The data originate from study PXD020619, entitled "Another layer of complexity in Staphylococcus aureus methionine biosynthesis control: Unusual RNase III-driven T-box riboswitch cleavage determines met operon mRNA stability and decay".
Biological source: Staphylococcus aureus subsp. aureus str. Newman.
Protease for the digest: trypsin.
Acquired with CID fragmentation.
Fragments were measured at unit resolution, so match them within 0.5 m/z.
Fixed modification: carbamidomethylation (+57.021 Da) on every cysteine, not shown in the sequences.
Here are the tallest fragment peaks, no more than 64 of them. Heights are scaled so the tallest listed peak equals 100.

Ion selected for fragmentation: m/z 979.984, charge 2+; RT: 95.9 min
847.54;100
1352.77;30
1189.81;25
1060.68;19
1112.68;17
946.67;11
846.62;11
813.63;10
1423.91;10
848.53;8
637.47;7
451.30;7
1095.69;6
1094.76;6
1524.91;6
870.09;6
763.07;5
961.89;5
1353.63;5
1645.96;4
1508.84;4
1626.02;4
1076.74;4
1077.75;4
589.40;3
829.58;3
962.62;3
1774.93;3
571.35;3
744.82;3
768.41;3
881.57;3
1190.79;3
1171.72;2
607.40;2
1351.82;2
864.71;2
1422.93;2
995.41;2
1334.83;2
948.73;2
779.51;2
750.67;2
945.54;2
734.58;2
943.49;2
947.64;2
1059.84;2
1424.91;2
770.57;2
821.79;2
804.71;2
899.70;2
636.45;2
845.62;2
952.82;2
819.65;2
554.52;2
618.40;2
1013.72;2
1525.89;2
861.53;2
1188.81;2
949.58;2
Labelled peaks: 451.30 y3+; 589.40 b6-H2O+; 607.40 b6+; 637.47 y4+; 750.67 y5+; 763.07 y12++; 813.63 y13++; 829.58 y6-H2O+; 847.54 y6+; 848.53 y6+ M+1; 870.09 y14++; 881.57 b8-H2O+; 946.67 y7+; 947.64 y7+ M+1; 1060.68 y8+; 1094.76 b10-H2O+; 1095.69 b10-NH3+; 1112.68 b10+; 1171.72 y9-H2O+; 1189.81 y9+; 1190.79 y9+ M+1; 1334.83 y10-H2O+; 1352.77 y10+; 1353.63 y10+ M+1; 1423.91 y11+; 1424.91 y11+ M+1; 1508.84 b13+; 1524.91 y12+; 1525.89 y12+ M+1; 1626.02 y13+; 1645.96 b14+; 1774.93 b15+
Best candidate: GYITTAYENVPLWHER(+10) - very high, 99%
Chemical formula: C84[13C]6H129N19[15N]4O26 | Share of listed intensity explained: 80% | Species: Staphylococcus aureus